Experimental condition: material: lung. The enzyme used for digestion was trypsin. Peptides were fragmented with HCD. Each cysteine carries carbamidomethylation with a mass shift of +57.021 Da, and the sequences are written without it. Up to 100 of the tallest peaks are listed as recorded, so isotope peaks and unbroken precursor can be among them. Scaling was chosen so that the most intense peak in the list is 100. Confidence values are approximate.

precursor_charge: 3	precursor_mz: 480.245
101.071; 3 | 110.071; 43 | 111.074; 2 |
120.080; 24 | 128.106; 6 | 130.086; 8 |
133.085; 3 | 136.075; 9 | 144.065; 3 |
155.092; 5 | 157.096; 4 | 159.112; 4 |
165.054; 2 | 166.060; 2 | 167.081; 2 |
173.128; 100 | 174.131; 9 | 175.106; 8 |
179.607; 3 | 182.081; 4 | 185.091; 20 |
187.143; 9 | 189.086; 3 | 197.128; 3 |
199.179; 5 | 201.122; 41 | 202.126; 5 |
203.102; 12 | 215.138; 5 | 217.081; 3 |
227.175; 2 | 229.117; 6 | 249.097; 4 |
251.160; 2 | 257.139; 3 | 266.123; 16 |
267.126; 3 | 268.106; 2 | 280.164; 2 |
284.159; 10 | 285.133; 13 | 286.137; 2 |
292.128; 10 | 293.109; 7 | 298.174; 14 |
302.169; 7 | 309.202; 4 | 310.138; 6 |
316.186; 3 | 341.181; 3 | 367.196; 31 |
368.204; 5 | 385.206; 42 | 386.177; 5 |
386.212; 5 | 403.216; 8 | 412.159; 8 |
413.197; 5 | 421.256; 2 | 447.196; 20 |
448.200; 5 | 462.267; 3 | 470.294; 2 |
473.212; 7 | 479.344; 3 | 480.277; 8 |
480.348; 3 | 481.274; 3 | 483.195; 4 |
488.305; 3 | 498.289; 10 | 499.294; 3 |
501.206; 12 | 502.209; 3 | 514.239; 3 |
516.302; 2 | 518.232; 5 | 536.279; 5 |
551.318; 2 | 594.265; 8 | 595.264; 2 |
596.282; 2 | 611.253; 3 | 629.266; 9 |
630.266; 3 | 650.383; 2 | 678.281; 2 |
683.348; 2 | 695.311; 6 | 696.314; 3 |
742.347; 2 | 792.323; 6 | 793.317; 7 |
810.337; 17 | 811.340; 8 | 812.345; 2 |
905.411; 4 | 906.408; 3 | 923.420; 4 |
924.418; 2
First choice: SITTIIDTFHQY
Confidence: 99%
Monoisotopic mass: 1437.7140 Da; Bond coverage: 10 of 11; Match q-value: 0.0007; Neutral mass: 1437.713 Da
Marked peaks: 101.071 immonium Q, 110.071 immonium H, 111.074 immonium H M+1, 120.080 immonium F, 136.075 immonium Y, 173.128 a2, 174.131 a2 M+1, 175.106 int(TT-28), 182.081 y1, 185.091 int(TT-18), 187.143 int(IT-28), 189.086 int(DT-28), 197.128 int(IT-18), 199.179 int(II-28), 201.122 b2, 202.126 b2 M+1, 203.102 int(TT), 215.138 int(IT), 217.081 int(DT), 227.175 int(II), 229.117 int(ID), 257.139 int(FH-28), 266.123 int(HQ), 267.126 int(HQ) M+1, 284.159 b3-18, 285.133 int(FH), 286.137 int(FH) M+1, 292.128 y2-18, 293.109 y2-17, 298.174 int(ITT-18), 302.169 b3, 310.138 y2, 316.186 int(ITT), 385.206 b4-18, 386.177 int(TFH), 386.212 b4-18 M+1, 403.216 b4, 447.196 y3, 448.200 y3 M+1, 488.305 a5, 498.289 b5-18, 499.294 b5-18 M+1, 501.206 int(DTFH), 502.209 int(DTFH) M+1, 514.239 int(TFHQ), 516.302 b5, 594.265 y4, 595.264 y4 M+1, 678.281 y5-17, 695.311 y5, 696.314 y5 M+1, 792.323 y6-18, 793.317 y6-17, 810.337 y6, 811.340 y6 M+1, 812.345 y6 M+2, 905.411 y7-18, 906.408 y7-18 M+1, 923.420 y7, 924.418 y7 M+1